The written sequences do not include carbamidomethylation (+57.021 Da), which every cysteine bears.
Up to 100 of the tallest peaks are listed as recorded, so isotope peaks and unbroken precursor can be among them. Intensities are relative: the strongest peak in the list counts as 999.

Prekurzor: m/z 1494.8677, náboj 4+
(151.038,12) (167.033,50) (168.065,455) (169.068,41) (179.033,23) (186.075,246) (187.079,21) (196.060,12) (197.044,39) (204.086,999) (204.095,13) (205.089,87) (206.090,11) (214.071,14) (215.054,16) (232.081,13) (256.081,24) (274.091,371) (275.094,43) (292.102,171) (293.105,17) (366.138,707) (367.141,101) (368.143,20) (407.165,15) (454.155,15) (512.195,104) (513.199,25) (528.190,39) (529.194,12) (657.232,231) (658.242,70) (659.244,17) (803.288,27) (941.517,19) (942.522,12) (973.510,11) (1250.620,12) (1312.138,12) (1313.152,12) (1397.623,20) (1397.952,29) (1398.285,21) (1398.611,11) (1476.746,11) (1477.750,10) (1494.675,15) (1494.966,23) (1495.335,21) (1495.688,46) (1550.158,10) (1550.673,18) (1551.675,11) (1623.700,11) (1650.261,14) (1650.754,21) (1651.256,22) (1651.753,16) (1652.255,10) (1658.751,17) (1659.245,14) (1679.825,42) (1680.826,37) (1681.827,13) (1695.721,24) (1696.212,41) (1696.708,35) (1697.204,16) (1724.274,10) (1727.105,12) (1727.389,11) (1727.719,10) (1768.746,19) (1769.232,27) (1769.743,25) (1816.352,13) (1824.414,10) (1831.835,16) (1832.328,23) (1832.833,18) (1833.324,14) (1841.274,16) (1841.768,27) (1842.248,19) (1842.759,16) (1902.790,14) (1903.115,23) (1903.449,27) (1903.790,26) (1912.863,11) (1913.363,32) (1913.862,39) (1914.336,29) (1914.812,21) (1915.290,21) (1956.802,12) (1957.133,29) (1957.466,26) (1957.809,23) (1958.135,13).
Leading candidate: not identified
Precursor neutral mass: 5975.442 Da

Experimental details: The enzyme used for digestion was trypsin. Fragmentation by HCD.